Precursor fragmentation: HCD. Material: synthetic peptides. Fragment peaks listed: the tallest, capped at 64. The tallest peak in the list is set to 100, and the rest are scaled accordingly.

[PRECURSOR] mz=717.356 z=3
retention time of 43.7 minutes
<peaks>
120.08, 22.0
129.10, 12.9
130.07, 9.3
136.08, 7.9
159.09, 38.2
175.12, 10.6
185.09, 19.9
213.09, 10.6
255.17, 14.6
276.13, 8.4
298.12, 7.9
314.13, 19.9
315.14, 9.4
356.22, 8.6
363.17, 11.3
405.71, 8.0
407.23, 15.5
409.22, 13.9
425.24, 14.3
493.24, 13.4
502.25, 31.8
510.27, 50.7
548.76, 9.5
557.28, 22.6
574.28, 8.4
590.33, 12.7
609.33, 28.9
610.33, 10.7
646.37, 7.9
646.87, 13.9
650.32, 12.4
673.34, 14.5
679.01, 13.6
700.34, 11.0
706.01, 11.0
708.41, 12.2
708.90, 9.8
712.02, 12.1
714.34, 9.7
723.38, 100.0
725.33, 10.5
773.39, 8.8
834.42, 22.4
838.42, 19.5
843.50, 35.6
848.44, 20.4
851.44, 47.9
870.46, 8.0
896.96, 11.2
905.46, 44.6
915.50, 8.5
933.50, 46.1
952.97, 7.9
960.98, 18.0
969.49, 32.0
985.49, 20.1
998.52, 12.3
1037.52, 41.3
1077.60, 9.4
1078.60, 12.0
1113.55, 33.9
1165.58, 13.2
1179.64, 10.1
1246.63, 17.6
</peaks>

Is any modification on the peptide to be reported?
No, none.

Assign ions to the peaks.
[(120.08, "F immonium"), (159.09, "W immonium"), (175.12, "y1"), (185.09, "a2"), (213.09, "b2"), (276.13, "internal FQ"), (315.14, "internal QW"), (363.17, "b6^2+"), (409.22, "y3"), (493.24, "b8^2+"), (510.27, "y4"), (548.76, "b9-17^2+"), (557.28, "b9^2+"), (574.28, "y9-18^2+"), (609.33, "y5"), (650.32, "b10^2+"), (679.01, "y16^3+"), (714.34, "b11^2+"), (723.38, "y6"), (725.33, "b6"), (834.42, "y7-17"), (838.42, "b7"), (848.44, "y13^2+"), (851.44, "y7"), (896.96, "y14-17^2+"), (905.46, "y14^2+"), (960.98, "y15-17^2+"), (969.49, "y15^2+"), (985.49, "b8"), (1037.52, "y8"), (1113.55, "b9"), (1165.58, "y9")]

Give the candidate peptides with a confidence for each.
DPQNNRIFQWQNVTSFR [very high, 99%]